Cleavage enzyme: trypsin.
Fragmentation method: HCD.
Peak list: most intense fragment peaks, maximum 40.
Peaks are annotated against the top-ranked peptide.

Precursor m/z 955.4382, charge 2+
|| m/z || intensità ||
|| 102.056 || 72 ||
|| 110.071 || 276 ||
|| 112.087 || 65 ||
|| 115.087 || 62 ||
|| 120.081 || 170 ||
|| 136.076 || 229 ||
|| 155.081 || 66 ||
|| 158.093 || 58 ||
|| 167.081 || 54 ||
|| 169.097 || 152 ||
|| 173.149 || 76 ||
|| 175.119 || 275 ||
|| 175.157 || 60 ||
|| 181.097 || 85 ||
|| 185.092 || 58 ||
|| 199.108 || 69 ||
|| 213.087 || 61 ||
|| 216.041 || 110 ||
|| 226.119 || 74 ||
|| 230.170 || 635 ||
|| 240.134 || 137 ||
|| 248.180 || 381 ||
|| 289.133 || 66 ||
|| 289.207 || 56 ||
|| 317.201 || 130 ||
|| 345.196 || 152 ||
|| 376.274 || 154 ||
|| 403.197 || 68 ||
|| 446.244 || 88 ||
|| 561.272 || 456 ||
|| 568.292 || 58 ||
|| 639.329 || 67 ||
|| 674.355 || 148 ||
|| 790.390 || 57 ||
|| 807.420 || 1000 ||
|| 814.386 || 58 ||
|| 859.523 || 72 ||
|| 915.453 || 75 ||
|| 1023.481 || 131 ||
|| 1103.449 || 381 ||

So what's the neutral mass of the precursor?
First m/z − 1.00728, then × 2: 1908.862 Da.

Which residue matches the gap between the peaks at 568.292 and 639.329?
Gap 71.037: alanine (A), residue mass 71.037.

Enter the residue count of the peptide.
14 residues.

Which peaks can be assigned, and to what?
* 175.119 = y1 +R
* 568.292 = y4 +YVM
* 639.329 = y5 +A
* 807.420 = y7 +PA
* 317.201 = b1 +(tmt)-S
* 446.244 = b2 +E
* 561.272 = b3 +D
* 674.355 = b4 +I
* 1103.449 = b7 +Y(ph)AD
* 158.093 = y1-NH3
* 289.133 = y2-NH3
* 790.390 = y7-NH3
* 289.207 = a1
* 169.097 = int. PA
* 185.092 = int. DP-CO
* 213.087 = int. DP
* 240.134 = int. PAA
* 403.197 = int. PAAY
* 102.056 = E immonium
* 112.087 = R-NH3 immonium
* 136.076 = Y immonium
* 216.041 = Y(ph) immonium
* 230.170 = whole tag

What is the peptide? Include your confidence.
- (tmt)-SEDIY(ph)ADPAAYVMR, 0.99

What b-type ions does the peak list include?
b1, b2, b3, b4 and b7.